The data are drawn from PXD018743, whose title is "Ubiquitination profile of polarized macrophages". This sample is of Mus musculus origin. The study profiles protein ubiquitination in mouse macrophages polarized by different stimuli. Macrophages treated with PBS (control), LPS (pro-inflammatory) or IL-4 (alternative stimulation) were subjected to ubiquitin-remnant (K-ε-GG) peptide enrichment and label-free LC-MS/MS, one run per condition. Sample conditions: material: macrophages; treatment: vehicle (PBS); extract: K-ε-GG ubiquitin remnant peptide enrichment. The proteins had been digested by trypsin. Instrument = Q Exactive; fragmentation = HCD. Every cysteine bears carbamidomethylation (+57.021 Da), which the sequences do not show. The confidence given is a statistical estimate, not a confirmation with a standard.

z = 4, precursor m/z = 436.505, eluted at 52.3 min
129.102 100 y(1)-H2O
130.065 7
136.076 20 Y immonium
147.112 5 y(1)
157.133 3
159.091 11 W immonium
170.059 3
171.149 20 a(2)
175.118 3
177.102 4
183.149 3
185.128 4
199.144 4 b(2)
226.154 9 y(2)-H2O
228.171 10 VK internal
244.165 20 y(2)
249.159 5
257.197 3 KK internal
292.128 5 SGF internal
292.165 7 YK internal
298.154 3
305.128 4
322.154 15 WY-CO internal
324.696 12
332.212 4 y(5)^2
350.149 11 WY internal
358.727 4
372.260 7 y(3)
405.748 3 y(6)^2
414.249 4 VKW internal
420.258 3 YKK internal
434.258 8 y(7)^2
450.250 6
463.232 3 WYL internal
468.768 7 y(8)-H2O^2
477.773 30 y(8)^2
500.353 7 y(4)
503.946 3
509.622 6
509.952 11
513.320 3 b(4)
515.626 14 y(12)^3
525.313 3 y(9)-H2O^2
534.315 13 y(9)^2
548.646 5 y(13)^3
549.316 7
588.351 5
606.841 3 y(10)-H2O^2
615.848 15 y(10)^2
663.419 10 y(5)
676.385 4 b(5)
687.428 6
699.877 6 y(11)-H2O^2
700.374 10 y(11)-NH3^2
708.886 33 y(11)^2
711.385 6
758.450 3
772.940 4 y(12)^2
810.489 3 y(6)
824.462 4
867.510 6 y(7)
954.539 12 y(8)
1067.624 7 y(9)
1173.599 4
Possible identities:
- VVKWYLSGFYKKPK (confidence 99%)
Modified residues: none
Calculated monoisotopic mass: 1741.9919 Da
Source protein: Oxysterol-binding protein-related protein 8 (Osbpl8, B9EJ86)
Position in protein: 465-478
Taxon: Mus musculus
Measured neutral mass: 1741.991 Da